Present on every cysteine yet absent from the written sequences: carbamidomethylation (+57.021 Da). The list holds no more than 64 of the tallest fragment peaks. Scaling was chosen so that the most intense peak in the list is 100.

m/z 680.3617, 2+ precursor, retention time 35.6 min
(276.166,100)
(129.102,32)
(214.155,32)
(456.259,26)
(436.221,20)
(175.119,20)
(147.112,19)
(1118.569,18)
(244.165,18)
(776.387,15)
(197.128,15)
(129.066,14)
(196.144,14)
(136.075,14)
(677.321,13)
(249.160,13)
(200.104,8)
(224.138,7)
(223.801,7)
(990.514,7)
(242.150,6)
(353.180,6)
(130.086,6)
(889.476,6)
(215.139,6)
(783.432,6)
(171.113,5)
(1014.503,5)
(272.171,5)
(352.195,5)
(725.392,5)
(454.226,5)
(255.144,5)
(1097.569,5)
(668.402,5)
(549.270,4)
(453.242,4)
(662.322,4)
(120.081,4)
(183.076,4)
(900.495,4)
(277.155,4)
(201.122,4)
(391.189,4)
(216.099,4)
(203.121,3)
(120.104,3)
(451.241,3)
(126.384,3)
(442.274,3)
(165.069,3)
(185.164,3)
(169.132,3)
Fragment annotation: y1 at 175.119; y2 at 276.166; y3 at 391.189; y5 at 549.270; y6 at 677.321; y7 at 776.387; y8 at 889.476; y9 at 990.514; y10 at 1118.569; b2 at 242.150; b2-H2O at 224.138; b3-H2O at 352.195; b3-NH3 at 353.180; b4-H2O at 453.242; b4-NH3 at 454.226; a2 at 214.155; int TL-H2O at 197.128; int TL at 215.139
Candidates, best first:
* QIQTLVQGTN[+0.9840]TR (confidence 99%)
Mods: deamidation on N10
Mass error: -4.8 ppm
Taxon: Mus musculus
Order not fixed by the main ion series: Q1-I2, G8-T9

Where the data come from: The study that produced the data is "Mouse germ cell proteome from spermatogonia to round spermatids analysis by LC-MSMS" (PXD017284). Species: Mus musculus. Enzymatic digestion was performed using trypsin. Spectra from Q Exactive HF, fragmentation method HCD.